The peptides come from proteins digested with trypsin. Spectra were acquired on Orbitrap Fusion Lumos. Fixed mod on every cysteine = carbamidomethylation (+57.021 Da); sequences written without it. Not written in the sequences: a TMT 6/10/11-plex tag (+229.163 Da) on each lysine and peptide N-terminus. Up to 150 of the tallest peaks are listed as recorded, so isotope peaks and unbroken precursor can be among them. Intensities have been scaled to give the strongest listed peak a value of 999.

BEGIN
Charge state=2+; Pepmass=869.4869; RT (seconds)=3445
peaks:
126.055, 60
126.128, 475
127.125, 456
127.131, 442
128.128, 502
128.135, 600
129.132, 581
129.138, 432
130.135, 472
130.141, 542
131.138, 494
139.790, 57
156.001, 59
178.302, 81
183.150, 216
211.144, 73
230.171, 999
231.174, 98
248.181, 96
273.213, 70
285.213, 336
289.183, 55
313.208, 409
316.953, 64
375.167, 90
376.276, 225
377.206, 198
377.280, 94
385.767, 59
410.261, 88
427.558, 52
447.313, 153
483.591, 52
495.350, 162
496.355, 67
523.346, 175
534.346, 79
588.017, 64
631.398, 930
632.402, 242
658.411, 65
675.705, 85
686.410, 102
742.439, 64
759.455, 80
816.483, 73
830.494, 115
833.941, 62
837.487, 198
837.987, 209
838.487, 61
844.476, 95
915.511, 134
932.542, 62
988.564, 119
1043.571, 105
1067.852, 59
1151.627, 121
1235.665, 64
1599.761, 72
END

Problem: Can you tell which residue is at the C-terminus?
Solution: K, that is, lysine.

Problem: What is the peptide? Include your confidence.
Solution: M(ox)PIYGTAQPSAK
ID confidence: 99%

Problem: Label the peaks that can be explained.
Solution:
  126.128 reporter ion
  127.125 reporter ion
  127.131 reporter ion
  128.128 reporter ion
  128.135 reporter ion
  129.132 reporter ion
  129.138 reporter ion
  130.135 reporter ion
  130.141 reporter ion
  131.138 reporter ion
  230.171 cleaved tag
  231.174 cleaved tag isotope
  376.276 y_1
  377.206 b_1
  377.280 y_1 isotope
  410.261 b_2-CH4SO
  447.313 y_2
  523.346 b_3-CH4SO
  534.346 y_3
  631.398 y_4
  632.402 y_4 isotope
  686.410 b_4-CH4SO
  759.455 y_5
  830.494 y_6
  837.487 parent-CH4SO++
  837.987 parent-CH4SO++ isotope
  838.487 parent-CH4SO++ 2nd isotope
  844.476 b_6-CH4SO
  915.511 b_7-CH4SO
  988.564 y_8
  1043.571 b_8-CH4SO
  1151.627 y_9

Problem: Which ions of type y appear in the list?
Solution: y1, y2, y3, y4, y5, y6, y8 and y9.

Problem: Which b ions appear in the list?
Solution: b1.